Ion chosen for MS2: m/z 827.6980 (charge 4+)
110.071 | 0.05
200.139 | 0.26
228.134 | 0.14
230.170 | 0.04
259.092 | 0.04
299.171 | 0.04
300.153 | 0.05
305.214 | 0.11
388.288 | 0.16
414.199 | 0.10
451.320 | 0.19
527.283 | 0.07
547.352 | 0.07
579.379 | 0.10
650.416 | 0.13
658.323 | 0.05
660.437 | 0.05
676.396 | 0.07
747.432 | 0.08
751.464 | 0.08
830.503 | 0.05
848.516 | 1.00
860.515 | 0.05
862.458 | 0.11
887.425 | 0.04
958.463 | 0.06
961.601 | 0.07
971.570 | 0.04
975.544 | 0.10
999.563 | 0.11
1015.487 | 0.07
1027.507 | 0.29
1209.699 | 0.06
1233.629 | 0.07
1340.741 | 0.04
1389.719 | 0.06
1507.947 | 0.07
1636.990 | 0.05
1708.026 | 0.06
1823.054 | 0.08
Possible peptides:
#1 NIADLMTQAGVEELDAENK(+304.21)IPTAQK(+304.21), probability 99%
Mods: a TMTpro tag on K19 and a TMTpro tag on K25; Formula: C130[13C]14H241N33[15N]4O48S; Calculated mass: 3306.7627 Da; Error: +0.1 ppm; Intensity explained: 73%; Cleavages seen: 18 of 24; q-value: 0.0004; From protein: Heat shock factor-binding protein 1 (Hsbp1, Q8K3X8); Residues whose order the peaks leave open: N1-I2, T7-Q8, V11-L14, N18-K19
Annotation: 451.320 -> y1 +K(+304.21), 579.379 -> y2 +Q, 650.416 -> y3 +A, 751.464 -> y4 +T, 848.516 -> y5 +P, 961.601 -> y6 +I, 1507.947 -> y8 +NK(+304.21), 1636.990 -> y9 +E, 1708.026 -> y10 +A, 1823.054 -> y11 +D, 228.134 -> b2 +NI, 299.171 -> b3 +A, 414.199 -> b4 +D, 527.283 -> b5 +L, 658.323 -> b6 +M, 887.425 -> b8 +TQ, 958.463 -> b9 +A, 1015.487 -> b10 +G, 830.503 -> y5-H2O, 200.139 -> a2, 259.092 -> internal EE, 300.153 -> internal IAD, 547.352 -> internal NK(+304.21), 660.437 -> internal NK(+304.21)I, 676.396 -> internal ENK(+304.21), 747.432 -> internal AENK(+304.21), 305.214 -> tag ion

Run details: The origin of the sample is Rattus norvegicus. Conditions of this sample: material: hippocampus; time: young adult (8 weeks old at start); tmt mix: ethanol gavage and water gavage rats; fraction: 21. The peptides result from digestion with trypsin. The peptides were measured on Q Exactive HF.